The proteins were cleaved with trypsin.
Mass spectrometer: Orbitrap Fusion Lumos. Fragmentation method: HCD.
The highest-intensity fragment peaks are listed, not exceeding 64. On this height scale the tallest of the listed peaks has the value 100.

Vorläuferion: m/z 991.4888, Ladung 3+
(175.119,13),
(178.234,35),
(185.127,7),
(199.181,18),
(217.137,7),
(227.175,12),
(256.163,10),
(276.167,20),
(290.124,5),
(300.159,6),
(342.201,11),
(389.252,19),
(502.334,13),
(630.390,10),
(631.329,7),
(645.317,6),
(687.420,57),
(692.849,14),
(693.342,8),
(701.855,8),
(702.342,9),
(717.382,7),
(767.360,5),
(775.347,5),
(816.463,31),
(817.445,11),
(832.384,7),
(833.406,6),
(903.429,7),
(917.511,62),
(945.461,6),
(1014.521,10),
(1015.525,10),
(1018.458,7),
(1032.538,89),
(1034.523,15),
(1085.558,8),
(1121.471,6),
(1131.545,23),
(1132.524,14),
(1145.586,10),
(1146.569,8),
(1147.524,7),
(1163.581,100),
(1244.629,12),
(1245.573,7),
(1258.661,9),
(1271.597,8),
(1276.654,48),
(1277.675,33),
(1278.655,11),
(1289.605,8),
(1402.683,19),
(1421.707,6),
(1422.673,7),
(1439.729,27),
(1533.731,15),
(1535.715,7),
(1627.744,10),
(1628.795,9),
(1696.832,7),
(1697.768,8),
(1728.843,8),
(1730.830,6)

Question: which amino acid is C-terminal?
R, arginine.

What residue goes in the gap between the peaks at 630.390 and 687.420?
It works out to 57.030, which fits glycine (G) (residue mass 57.021).

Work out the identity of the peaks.
175.119 y1 +R; 276.167 y2 +T; 389.252 y3 +I; 502.334 y4 +I; 630.390 y5 +Q; 687.420 y6 +G; 816.463 y7 +E; 917.511 y8 +T; 1032.538 y9 +D; 1163.581 y10 +M; 1276.654 y11 +L; 1439.729 y12 +Y; 1728.843 y15 +TGM; 227.175 b2 +IL; 342.201 b3 +D; 702.342 b7; 945.461 b9 +DK; 1131.545 b11 +GE; 1244.629 b12 +I; 1402.683 b14 +TG; 701.855 b14 2+; 1533.731 b15 +M; 767.360 b15 2+; 1014.521 y9-H2O; 1015.525 y9-NH3; 1258.661 y11-H2O; 1421.707 y12-H2O; 1422.673 y12-NH3; 1271.597 y23-H2O 2+; 692.849 b14-H2O 2+; 693.342 b14-NH3 2+; 199.181 a2; 300.159 int LDA

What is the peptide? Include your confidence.
ILDASMADKGEITGMYLMDTEGQIITR (confidence 99%)